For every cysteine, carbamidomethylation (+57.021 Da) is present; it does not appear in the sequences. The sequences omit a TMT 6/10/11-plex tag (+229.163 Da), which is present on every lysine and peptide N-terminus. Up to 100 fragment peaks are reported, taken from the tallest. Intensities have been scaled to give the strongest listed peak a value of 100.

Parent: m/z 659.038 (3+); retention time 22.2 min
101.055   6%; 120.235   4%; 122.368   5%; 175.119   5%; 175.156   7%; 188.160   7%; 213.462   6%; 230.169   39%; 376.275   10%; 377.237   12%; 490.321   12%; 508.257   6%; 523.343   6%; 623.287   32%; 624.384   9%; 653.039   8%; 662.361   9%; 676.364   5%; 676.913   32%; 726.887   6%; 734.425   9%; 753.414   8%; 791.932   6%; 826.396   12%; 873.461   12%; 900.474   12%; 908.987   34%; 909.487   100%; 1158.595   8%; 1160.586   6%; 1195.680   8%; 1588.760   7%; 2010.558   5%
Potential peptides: {"YN(+0.98)DLKEETFK": "98%"}
Formula: C82[13C]12H146N15[15N]3O27; Calculated monoisotopic mass: 1974.0918 Da; Share of listed intensity explained: 37%; Cleavages seen: 6 of 9; Protein: Albumin (ALB, P19121); Location: 38-47; Protein's organism: Gallus gallus
Peaks accounted for: 230.17 = intact tag; 376.28 = y1; 508.26 = b2; 523.34 = y2; 623.29 = b3; 624.38 = y3; 653.04 = p-H2O+++; 676.36 = b7++; 676.91 = y7++; 726.89 = b8++; 734.43 = y8++; 791.93 = y9++

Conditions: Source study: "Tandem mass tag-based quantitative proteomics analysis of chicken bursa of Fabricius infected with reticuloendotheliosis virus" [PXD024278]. Source organism: Gallus gallus. Sample details: strain: specific-pathogen-free chicken; material: bursa of Fabricius; fraction: 8. Cleavage enzyme: trypsin. Fragmentation was carried out by HCD, with Q Exactive Plus as the instrument.